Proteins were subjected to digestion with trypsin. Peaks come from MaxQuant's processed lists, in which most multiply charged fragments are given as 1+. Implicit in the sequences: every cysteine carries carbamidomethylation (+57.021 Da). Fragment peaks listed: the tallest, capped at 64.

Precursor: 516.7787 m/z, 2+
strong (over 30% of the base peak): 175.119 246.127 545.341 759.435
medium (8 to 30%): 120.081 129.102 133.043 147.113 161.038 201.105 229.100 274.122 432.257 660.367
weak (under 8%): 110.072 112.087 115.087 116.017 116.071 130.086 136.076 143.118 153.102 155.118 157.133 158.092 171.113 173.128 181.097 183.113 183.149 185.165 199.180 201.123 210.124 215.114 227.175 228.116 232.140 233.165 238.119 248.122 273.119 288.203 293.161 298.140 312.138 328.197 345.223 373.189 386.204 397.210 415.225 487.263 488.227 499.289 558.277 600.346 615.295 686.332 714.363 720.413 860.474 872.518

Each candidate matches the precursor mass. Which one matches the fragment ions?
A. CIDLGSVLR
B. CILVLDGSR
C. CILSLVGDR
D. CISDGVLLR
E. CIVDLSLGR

E

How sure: 99%
Assignments: 112.087: R-17 immonium | 133.043: a1 | 143.118: int. LG-28 | 158.092: y1-17 | 171.113: int. LG | 173.128: int. LS-28 | 175.119: y1 | 183.113: int. LS-18 | 201.123: int. LS | 215.114: y2-17 | 232.140: y2 | 246.127: a2 | 274.122: b2 | 328.197: y3-17 | 345.223: y3 | 373.189: b3 | 415.225: y4-17 | 432.257: y4 | 545.341: y5 | 660.367: y6 | 759.435: y7 | 872.518: y8